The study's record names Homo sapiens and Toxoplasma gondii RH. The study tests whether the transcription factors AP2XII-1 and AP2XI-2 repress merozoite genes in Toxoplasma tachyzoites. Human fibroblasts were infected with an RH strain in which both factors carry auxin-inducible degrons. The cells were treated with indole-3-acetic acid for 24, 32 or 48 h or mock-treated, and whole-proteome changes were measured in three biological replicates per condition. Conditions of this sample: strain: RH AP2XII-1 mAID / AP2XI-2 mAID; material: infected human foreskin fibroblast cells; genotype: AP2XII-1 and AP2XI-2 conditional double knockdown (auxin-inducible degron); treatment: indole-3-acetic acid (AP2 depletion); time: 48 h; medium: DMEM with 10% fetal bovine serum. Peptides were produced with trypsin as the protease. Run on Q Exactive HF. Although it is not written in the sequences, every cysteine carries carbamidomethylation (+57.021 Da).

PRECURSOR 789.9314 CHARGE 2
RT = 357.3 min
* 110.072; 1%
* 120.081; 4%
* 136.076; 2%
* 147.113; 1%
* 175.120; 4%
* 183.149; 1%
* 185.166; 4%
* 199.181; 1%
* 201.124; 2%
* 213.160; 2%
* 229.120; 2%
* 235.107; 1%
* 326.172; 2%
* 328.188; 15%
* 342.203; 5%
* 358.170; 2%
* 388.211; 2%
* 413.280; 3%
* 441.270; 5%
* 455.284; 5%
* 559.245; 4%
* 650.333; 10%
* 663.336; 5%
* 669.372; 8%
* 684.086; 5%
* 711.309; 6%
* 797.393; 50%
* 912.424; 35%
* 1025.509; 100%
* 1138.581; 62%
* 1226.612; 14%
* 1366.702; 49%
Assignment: LVDLLLDFFQAER
Probability correct: 99%
Mods: none
Chemical formula: C74H115N17O21
Mass error: +1.8 ppm
Intensity explained: 87%
Backbone bonds with an ion: 8 of 12
Assigned peaks:
* 175.120 = y1+
* 650.333 = y5+
* 797.393 = y6+
* 912.424 = y7+
* 1025.509 = y8+
* 1138.581 = y9+
* 1366.702 = y11+
* 213.160 = b2+
* 328.188 = b3+
* 441.270 = b4+
* 358.170 = y3-NH3+
* 185.166 = a2+
* 413.280 = a4+
* 201.124 = internal DL-CO
* 229.120 = internal DL
* 342.203 = internal DLL
* 455.284 = internal DLLL
* 120.081 = imm F